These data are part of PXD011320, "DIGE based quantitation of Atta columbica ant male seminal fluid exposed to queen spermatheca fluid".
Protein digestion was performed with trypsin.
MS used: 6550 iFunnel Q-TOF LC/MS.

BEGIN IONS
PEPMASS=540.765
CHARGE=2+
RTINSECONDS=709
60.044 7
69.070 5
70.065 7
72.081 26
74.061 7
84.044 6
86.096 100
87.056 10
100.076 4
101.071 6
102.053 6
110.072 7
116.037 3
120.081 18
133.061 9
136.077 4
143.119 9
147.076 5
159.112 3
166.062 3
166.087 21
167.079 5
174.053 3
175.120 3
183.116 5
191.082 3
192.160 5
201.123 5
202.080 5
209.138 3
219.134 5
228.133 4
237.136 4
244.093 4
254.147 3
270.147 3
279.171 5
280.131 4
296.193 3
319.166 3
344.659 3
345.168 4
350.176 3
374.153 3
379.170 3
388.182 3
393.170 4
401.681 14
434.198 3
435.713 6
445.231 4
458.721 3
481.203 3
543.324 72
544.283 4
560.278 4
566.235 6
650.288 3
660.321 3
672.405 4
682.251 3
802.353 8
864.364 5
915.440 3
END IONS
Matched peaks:
y1+ +F: 166.09
y2+ +I: 279.17
b2+ +VH: 237.14
b4+ +HA: 445.23
b6++ +NE: 344.66
b7+ +N: 802.35
b7++: 401.68
b8+ +I: 915.44
b7-NH3++: 393.17
a2+: 209.14
int(NI): 228.13
int(NE): 244.09
Imm-V: 72.08
Imm-E-H2O: 84.04
Imm-L/I: 86.10
Imm-N: 87.06
Imm-H: 110.07
Imm-F: 120.08
Interpretation: VHHANENIF (0.95)
Molecular formula: C48H69N15O14 | Monoisotopic mass: 1079.5148 Da | Explained intensity: 48% | Bonds covered: 5 of 8 | Specificity: one end was not made by the enzyme | Residues whose order the peaks leave open: V1-H2, H3-A4, N5-E6